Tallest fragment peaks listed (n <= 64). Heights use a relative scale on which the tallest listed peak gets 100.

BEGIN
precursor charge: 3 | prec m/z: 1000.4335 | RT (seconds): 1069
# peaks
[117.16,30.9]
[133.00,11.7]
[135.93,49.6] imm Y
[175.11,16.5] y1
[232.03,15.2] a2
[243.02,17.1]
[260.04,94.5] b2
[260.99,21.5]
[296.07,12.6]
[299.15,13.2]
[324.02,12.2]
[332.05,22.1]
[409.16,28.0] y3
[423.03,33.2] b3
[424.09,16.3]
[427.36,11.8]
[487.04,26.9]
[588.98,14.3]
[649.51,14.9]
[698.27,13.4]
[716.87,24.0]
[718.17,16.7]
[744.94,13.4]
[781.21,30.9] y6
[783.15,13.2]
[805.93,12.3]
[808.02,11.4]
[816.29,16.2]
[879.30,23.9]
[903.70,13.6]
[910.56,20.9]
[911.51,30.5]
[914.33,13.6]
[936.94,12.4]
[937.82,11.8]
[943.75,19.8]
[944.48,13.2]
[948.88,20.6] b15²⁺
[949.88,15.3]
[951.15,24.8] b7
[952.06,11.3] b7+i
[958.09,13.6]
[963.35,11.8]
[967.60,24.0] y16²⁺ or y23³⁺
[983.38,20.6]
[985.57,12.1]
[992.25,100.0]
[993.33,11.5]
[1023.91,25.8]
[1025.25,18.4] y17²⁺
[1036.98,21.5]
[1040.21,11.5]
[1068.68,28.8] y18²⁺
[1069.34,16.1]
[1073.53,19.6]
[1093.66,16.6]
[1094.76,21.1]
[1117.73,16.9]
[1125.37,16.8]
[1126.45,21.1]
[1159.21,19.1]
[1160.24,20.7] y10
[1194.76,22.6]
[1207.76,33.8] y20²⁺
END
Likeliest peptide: VC[Carbamidomethyl]YYYDSDIGNYYYGQGHPM[Oxidation]KPHR (99%)
Modified residues: carbamidomethylation on C2 and oxidation on M20 | Chemical formula: C135H183N35O40S2 | Error: -0.5 ppm | Cleavages seen: 10 of 23 | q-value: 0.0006

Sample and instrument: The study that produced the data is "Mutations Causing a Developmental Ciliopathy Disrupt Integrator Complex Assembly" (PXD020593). Organisms in this study: Drosophila melanogaster and Homo sapiens. The peptides result from digestion with trypsin. Instrument used: Orbitrap Fusion. The fragment scans are low resolution (about ±0.5 m/z).